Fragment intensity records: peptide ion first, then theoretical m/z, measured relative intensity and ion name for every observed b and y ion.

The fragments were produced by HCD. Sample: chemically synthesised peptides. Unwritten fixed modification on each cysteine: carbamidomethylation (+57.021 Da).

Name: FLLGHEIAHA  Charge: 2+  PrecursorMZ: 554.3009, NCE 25
227.11 18 y2
261.16 62 b2
298.15 8 y3
339.17 7 y6^2
367.68 15 y7^2
374.24 8 b3
411.24 9 y4
424.22 100 y8^2
431.27 5 b4
480.77 18 y9^2
509.78 63 b9^2
540.28 11 y5
568.32 6 b5
677.34 19 y6
697.37 7 b6
734.36 65 y7
810.45 8 b7
847.44 81 y8
881.49 34 b8

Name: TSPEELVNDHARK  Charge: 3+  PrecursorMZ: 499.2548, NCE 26
147.11 2 y1
189.09 19 b2
256.16 4 y4^2
303.21 1 y2
370.69 1 y6^2
374.25 2 y3
420.23 1 y7^2
476.77 5 y8^2
511.31 5 y4
541.29 13 y9^2
605.81 13 y10^2
626.34 1 y5
654.34 100 y11^2
697.85 5 y12^2
740.38 3 y6
839.45 3 y7
1081.57 1 y9

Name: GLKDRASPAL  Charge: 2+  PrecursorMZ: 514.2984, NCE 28
132.10 15 y1
171.11 9 b2
203.14 2 y2
300.19 42 y3
364.71 6 b7^2
387.22 4 y4
413.23 22 b8^2
414.23 5 b4
429.25 47 y8^2
448.75 100 b9^2
458.26 6 y5
485.79 5 y9^2
570.34 4 b5
614.36 9 y6
641.37 6 b6
728.40 48 b7
729.39 45 y7
857.48 33 y8
896.49 27 b9

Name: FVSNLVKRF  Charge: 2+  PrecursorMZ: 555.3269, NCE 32
166.09 4 y1
247.14 20 b2
322.19 6 y2
331.72 1 y5^2
334.18 3 b3
388.74 3 y6^2
432.26 30 y7^2
448.22 2 b4
450.28 9 y3
472.79 4 b8^2
481.79 20 y8^2
549.35 19 y4
561.30 3 b5
660.37 1 b6
662.43 12 y5
776.48 13 y6
863.51 100 y7
962.58 6 y8

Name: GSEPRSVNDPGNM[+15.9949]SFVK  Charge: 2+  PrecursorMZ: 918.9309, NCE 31
147.11 8 y1
246.18 8 y2
393.25 4 y3
480.28 5 y4
527.26 2 b5
605.78 3 b12^2
614.29 1 b6
627.32 1 y5
679.29 6 b13^2
713.36 3 b7
722.81 1 b14^2
741.36 1 y6
782.38 19 y14^2
796.34 2 b15^2
827.40 5 b8
845.88 3 b16^2
895.43 51 y8
942.43 100 b9
1039.48 1 b10
1096.50 3 b11
1124.50 1 y10
1210.54 5 b12
1357.58 1 b13

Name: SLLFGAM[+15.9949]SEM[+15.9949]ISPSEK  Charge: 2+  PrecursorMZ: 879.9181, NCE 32
147.11 10 y1
201.12 100 b2
276.16 7 y2
314.21 53 b3
363.19 12 y3
460.24 93 y4
547.27 66 y5
585.75 6 y10^2
649.78 3 y12^2
660.36 17 y6
723.32 16 y13^2
736.37 2 b7
779.86 4 y14^2
807.39 14 y7
823.40 2 b8
936.43 9 y8
1023.47 27 y9
1099.48 4 b10
1241.54 10 y11
1298.56 36 y12
1445.63 18 y13

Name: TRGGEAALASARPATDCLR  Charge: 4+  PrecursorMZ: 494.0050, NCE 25
175.12 2 y1
286.64 2 b6^2
315.18 1 b3
322.16 9 b7^2
372.20 2 b4
378.70 4 b8^2
444.23 3 y12^3
448.23 3 y3
494.75 2 y8^2
501.24 5 b5
530.27 11 y9^2
563.26 2 y4
572.28 17 b6
573.79 58 y10^2
600.30 7 b18^3
609.31 100 y11^2
643.32 50 b7
665.85 27 y12^2
701.37 6 y13^2
756.40 12 b8
832.40 3 y7

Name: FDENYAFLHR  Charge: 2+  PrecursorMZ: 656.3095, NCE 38
175.12 68 y1
263.10 63 b2
312.18 42 y2
322.19 1 y5^2
392.15 12 b3
403.72 2 y6^2
425.26 39 y3
506.19 6 b4
572.33 66 y4
582.78 1 y9^2
643.37 100 y5
669.25 3 b5
740.29 2 b6
806.43 51 y6
920.47 38 y7
1049.52 22 y8
1164.54 17 y9

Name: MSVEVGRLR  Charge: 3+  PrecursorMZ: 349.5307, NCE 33
175.12 46 y1
219.08 4 b2
251.17 4 y4^2
288.20 13 y2
300.70 34 y5^2
365.22 30 y6^2
414.76 34 y7^2
458.27 100 y8^2
501.33 11 y4
600.39 14 y5
729.44 18 y6

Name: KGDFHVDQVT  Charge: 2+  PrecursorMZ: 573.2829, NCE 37
110.07 18 immonium H
120.07 31 y1
219.13 13 y2
293.14 17 b5^2
301.15 12 b3
342.68 12 b6^2
400.19 88 b7^2
448.22 9 b4
464.22 69 b8^2
513.75 6 b9^2
585.28 70 b5
684.35 40 b6
698.35 3 y6
799.37 100 b7
927.43 65 b8
1026.50 6 b9